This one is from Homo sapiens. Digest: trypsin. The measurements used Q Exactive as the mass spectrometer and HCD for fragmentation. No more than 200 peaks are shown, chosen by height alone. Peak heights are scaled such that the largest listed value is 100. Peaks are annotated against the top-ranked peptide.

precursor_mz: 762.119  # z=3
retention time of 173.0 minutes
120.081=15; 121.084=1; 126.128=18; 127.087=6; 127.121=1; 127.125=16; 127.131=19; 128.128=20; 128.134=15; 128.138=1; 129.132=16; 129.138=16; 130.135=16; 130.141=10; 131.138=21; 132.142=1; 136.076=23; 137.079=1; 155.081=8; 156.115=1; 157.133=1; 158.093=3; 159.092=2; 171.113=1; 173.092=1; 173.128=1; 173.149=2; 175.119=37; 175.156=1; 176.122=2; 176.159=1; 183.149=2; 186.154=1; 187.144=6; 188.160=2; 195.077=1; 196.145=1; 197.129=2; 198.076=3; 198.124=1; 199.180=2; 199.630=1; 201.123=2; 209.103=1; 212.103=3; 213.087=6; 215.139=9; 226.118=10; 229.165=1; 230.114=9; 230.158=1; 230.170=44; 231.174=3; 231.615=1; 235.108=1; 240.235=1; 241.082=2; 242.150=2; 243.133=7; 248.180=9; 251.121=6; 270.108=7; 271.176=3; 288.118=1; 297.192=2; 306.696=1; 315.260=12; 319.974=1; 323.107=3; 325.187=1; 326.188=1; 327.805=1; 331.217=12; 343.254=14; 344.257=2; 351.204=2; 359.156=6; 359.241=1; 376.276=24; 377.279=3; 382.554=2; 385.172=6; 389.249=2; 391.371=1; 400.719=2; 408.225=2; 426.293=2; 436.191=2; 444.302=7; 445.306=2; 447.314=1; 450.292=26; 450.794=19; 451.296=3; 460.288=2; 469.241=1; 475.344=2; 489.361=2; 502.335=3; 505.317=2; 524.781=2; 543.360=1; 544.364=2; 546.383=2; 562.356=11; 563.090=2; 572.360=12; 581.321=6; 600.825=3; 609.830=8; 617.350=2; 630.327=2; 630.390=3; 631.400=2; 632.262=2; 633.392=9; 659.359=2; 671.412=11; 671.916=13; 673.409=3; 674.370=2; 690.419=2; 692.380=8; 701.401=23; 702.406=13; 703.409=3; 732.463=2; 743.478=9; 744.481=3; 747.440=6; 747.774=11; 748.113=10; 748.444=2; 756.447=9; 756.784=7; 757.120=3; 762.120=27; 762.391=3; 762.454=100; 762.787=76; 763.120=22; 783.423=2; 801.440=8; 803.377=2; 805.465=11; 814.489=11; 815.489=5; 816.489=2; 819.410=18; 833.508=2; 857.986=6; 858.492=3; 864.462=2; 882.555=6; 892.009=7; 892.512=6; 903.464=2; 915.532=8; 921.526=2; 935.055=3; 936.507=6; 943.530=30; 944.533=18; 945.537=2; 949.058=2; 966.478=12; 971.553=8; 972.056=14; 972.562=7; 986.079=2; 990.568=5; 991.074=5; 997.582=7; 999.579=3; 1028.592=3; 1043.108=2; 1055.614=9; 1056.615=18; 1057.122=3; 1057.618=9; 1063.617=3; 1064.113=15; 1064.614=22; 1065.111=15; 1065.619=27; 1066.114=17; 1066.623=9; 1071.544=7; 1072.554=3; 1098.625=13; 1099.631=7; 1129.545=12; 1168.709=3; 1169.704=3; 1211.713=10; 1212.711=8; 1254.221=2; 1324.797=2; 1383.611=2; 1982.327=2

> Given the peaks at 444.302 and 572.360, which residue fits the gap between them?
The spacing comes out at 128.058. That corresponds to glutamine (Q), residue mass 128.059.

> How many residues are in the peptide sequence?
17 residues in total.

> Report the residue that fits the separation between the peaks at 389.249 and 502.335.
A residue mass of 113.084, that of leucine or isoleucine (L/I), matches the observed gap of 113.086.

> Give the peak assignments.
175.12 y1 +R
389.25 y3 +TL
502.34 y4 +L
630.39 y5 +Q
743.48 y6 +L
450.29 y7++ +R
671.41 y11++
971.55 y16++
343.25 b1 +(+229.16)-L
444.30 b2 +T
572.36 b3 +Q
701.40 b4 +E
814.49 b5 +L
943.53 b6 +E
1056.62 b7 +I
1169.70 b8 +L
892.01 b13++
1055.61 b16++ +LTL
158.09 y1-NH3
271.18 y2-NH3
306.70 y5-H2O++
882.56 y7-NH3
997.58 y8-NH3
1098.63 y9-NH3
1211.71 y10-NH3
1324.80 y11-NH3
426.29 b2-H2O
990.57 b15-NH3++
315.26 a1
544.36 a3
673.41 a4
915.53 a6
756.45 p-NH3+++
762.12 p+++
359.16 internal-TQE
230.17 whole tag
126.13 reporter ion
127.12 reporter ion
127.13 reporter ion
127.13 reporter ion
128.13 reporter ion
128.13 reporter ion
128.14 reporter ion
129.13 reporter ion
129.14 reporter ion
130.14 reporter ion
130.14 reporter ion
131.14 reporter ion
132.14 reporter ion isotope
176.12 y1 isotope
231.17 whole tag isotope
344.26 b1 isotope
445.31 b2 isotope
450.79 y7++ isotope
451.30 y7++ 2nd isotope
671.92 y11++ isotope
702.41 b4 isotope
703.41 b4 2nd isotope
744.48 y6 isotope
756.78 p-NH3+++ isotope
757.12 p-NH3+++ 2nd isotope
815.49 b5 isotope
816.49 b5 2nd isotope
892.51 b13++ isotope
944.53 b6 isotope
945.54 b6 2nd isotope
972.06 y16++ isotope
972.56 y16++ 2nd isotope
991.07 b15-NH3++ isotope
1057.62 b7 isotope
1099.63 y9-NH3 isotope
1212.71 y10-NH3 isotope

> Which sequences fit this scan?
(+229.16)-LTQELEILTDRLQLTLR 99%

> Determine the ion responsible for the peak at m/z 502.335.
m/z 502.335 is y4: the last 4 residues (LTLR), charge 1+.

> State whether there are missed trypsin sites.
missed=1; after R11.

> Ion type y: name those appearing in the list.
y1, y3, y4, y5, y6, y7, y11 and y16.